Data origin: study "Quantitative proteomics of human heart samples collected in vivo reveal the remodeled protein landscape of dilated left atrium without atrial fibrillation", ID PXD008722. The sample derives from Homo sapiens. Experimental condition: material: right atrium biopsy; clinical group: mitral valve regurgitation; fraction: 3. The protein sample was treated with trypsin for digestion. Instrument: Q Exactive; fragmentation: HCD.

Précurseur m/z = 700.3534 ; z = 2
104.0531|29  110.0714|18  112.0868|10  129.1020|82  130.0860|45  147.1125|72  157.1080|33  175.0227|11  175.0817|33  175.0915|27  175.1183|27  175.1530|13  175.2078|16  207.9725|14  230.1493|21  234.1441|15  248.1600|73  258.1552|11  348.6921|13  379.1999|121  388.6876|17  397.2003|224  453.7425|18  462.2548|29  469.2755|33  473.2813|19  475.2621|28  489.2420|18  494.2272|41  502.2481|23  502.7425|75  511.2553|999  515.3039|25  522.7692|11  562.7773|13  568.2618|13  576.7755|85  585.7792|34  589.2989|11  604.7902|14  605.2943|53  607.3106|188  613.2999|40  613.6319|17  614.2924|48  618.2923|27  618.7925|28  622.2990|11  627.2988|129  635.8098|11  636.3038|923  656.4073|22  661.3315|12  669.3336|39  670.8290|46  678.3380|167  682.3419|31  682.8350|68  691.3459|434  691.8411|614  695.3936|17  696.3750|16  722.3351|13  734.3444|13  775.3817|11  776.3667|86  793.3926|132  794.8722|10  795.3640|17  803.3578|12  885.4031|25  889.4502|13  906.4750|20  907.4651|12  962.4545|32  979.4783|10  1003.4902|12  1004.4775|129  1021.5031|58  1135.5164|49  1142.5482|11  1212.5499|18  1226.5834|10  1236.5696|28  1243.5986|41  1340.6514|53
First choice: RTTRYDIDMTK (0.99)
Modifications: none
Formula: C58H98N18O20S
Mass error: -0.2 ppm
Share of listed intensity explained: 67%
From protein: NADH dehydrogenase [ubiquinone] iron-sulfur protein 8, mitochondrial (NDUFS8, O00217)
Species: Homo sapiens
Residues whose order the peaks leave open: T3-R4
Identified fragments: {"imm. M": 104.05, "imm. R-NH3": 112.09, "y1-H2O": 129.10, "y1-NH3": 130.09, "y1": 147.11, "y2-H2O": 230.15, "y2": 248.16, "b2": 258.16, "y3": 379.20, "b6-NH3++": 388.69, "b6++": 397.20, "b7++": 453.74, "y4": 494.23, "b8-H2O++": 502.25, "b8-NH3++": 502.74, "b8++": 511.26, "b4": 515.30, "y9-H2O++": 562.78, "b9-NH3++": 568.26, "b9++": 576.78, "y5-H2O": 589.30, "y5": 607.31, "y10-H2O++": 613.30, "b10-H2O++": 618.29, "b10-H2O++ isotope": 618.79, "y10++": 622.30, "b10++": 627.30, "precursor-H2O++": 691.35, "precursor-NH3++": 691.84, "y6": 722.34, "b6-H2O": 775.38, "b6-NH3": 776.37, "b6": 793.39, "y7": 885.40, "b7-NH3": 889.45, "b7": 906.48, "b8-H2O": 1003.49, "b8-NH3": 1004.48, "b8": 1021.50, "b9-NH3": 1135.52, "y9": 1142.55, "b10-NH3": 1236.57, "y10": 1243.60}